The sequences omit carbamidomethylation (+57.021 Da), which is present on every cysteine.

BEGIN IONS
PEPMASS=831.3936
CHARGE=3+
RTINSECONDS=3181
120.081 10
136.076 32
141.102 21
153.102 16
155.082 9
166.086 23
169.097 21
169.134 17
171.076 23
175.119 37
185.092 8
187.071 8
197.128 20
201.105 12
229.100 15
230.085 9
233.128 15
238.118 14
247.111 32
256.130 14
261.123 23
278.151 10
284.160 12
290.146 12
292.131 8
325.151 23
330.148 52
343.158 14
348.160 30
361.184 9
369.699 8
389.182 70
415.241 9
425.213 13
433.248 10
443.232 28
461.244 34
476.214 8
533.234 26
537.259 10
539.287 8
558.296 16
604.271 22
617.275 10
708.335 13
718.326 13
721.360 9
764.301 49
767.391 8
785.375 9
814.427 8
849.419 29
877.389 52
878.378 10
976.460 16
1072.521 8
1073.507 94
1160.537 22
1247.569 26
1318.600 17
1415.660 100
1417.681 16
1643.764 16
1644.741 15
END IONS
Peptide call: VM(ox)TIPYQPMPASSPVICAGGQ(deam)DR
Match probability: 0.95
Mods: oxidation on M2 and deamidation on Q21
Elemental formula: C106H170N28O35S3
Theoretical neutral mass: 2491.1546 Da
Error: +1.8 ppm
Intensity explained: 80%
Cleavages seen: 19 of 22
From protein: Poly(rC)-binding protein 1 (Pcbp1, P60335)
Location: 178-200
Order taken from the database: V1-M2, P8-M9, G20-Q21
Identified fragments: 136.076 Y immonium, 141.102 int PA-CO, 169.097 int PA, 169.134 int PV-CO, 175.119 y(1), 185.092 int SP, 187.071 int GQ(deam), 197.128 int PV, 229.100 b(2)-H2O, 233.128 int PY-CO, 238.118 int PAS-H2O, 247.111 b(2), 256.130 int PAS, 261.123 int PY, 284.160 b(3)-CH4SO, 290.146 y(2), 292.131 int YQ, 330.148 b(3)-H2O, 348.160 b(3), 389.182 int PYQ, 433.248 a(4), 443.232 b(4)-H2O, 461.244 b(4), 476.214 y(4), 533.234 y(5), 537.259 y(10)++, 539.287 int PASSPV, 558.296 b(5), 604.271 y(6), 617.275 int PYQPM, 708.335 y(14)++, 721.360 b(6), 764.301 y(7), 849.419 b(7), 877.389 y(8), 976.460 y(9), 1073.507 y(10), 1160.537 y(11), 1247.569 y(12), 1318.600 y(13), 1415.660 y(14), 1643.764 y(16)

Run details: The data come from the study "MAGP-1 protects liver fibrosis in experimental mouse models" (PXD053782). Organism of origin: Mus musculus. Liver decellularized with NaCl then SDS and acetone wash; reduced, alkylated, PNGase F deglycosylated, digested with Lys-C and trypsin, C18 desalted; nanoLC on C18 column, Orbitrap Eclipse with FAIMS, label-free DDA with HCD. The sample: material: liver extracellular matrix scaffold; genotype: wild type (Mfap2+/+ littermate); treatment: carbon tetrachloride (CCl4) injection; time: 8 weeks of CCl4; extract: decellularized insoluble matrix, in-solution digest. The peptides result from digestion with trypsin. Fragmented by HCD.